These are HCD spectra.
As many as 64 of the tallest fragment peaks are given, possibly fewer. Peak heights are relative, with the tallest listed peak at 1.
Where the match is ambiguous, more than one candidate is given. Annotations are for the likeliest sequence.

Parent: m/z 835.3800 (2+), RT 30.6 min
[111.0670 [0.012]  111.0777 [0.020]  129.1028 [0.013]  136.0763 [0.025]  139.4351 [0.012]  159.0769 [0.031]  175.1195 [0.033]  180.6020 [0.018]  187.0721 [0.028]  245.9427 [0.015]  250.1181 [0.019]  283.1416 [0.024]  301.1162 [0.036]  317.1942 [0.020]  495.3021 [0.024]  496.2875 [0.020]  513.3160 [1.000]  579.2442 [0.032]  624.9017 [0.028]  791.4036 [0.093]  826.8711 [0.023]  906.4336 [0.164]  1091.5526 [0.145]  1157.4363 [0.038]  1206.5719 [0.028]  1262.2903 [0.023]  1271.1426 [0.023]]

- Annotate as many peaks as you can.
  513.3160 [y5] | 906.4336 [y8] | 1091.5526 [y10] | 791.4036 [y7] | 1157.4363 [b10] | 301.1162 [b3] | 175.1195 [y1] | 159.0769 [a2] | 187.0721 [b2] | 1206.5719 [y11] | 136.0763 [imm. Y] | 826.8711 [prec-NH3²⁺] | 317.1942 [y3] | 496.2875 [y5-NH3]

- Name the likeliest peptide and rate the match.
  DANYDGKDYDPVAAR (99%)

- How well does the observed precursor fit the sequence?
  That is an error of +4.5 ppm, since the calculated m/z is 835.3763.

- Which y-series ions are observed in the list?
  y1, y3, y5, y7, y8, y10 and y11.